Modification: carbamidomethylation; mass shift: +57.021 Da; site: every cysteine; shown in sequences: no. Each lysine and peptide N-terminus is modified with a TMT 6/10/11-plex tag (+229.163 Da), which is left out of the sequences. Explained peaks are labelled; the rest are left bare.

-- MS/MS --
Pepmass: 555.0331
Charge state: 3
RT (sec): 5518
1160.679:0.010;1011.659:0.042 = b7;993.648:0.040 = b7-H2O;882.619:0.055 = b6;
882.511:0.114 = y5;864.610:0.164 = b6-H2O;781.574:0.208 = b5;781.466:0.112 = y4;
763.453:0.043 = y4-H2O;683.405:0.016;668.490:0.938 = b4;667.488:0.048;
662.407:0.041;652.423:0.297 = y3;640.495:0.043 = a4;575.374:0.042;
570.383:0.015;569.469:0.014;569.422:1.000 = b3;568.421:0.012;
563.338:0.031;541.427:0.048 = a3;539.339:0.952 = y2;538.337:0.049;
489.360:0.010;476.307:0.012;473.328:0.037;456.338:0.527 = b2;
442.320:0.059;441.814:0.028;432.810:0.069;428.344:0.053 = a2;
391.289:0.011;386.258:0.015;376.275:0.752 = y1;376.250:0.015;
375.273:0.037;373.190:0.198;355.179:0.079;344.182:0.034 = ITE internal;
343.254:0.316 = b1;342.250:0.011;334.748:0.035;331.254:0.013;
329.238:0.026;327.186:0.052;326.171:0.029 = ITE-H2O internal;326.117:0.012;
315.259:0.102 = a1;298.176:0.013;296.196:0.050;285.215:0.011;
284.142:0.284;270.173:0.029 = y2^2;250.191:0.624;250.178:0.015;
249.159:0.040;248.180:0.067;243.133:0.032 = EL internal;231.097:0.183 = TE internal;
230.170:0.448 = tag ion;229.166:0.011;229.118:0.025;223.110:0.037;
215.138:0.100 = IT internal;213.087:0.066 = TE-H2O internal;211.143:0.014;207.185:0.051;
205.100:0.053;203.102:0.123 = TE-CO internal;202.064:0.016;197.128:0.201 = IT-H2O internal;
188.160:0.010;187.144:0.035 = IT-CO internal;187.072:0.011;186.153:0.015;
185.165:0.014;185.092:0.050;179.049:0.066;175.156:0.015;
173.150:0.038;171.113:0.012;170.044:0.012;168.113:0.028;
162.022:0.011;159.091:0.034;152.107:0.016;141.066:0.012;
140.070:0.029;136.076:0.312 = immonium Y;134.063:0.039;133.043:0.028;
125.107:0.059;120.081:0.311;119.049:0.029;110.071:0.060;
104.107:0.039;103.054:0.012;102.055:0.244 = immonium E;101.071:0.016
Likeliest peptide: LILVITELYK, 99%
Calculated monoisotopic mass: 1662.0737 Da
Mass error: +2.2 ppm
Species: Oreochromis niloticus
Measured neutral mass: 1662.077 Da
Order not fixed by the main ion series: none

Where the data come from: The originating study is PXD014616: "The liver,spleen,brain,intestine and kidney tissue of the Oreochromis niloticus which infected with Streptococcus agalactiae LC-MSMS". The sample analysed here came from Oreochromis niloticus niloticus. Nile tilapia were infected with a virulent Streptococcus agalactiae strain (HN016) or its attenuated passage-derived strain (YM001), alongside uninfected controls, to study how the pathogen causes acute meningitis. Host tissues were analysed by TMT-labelled quantitative proteomics with high-pH peptide fractionation. Recorded for this sample: fraction: 10. The protease here was trypsin. The spectra come from Q Exactive, and fragmentation was by HCD.